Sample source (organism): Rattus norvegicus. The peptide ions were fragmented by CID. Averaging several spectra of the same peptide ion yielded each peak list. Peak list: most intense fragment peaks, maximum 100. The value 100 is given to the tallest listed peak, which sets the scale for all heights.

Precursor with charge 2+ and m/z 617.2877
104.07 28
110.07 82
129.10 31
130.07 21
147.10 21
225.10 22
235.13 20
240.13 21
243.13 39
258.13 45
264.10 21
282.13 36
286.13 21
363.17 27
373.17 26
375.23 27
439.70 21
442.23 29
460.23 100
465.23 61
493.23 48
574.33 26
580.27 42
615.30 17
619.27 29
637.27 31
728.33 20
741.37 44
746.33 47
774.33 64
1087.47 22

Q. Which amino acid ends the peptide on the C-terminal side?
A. Lysine, written K.

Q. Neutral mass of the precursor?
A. Subtract 1.00728 from the m/z and multiply the result by 2: 1232.561 Da.

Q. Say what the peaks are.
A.
460.23,y4
741.37,y7 +SGH
439.70,y8 2+ +H
493.23,b4
580.27,b5 +S
637.27,b6 +G
774.33,b7 +H
1087.47,b10 +PSE
129.10,y1-H2O
442.23,y4-H2O
619.27,b6-H2O
465.23,a4
746.33,a7

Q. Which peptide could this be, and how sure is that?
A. {"Q(pyro)LMHSGHPSEK": "confident, 99%"}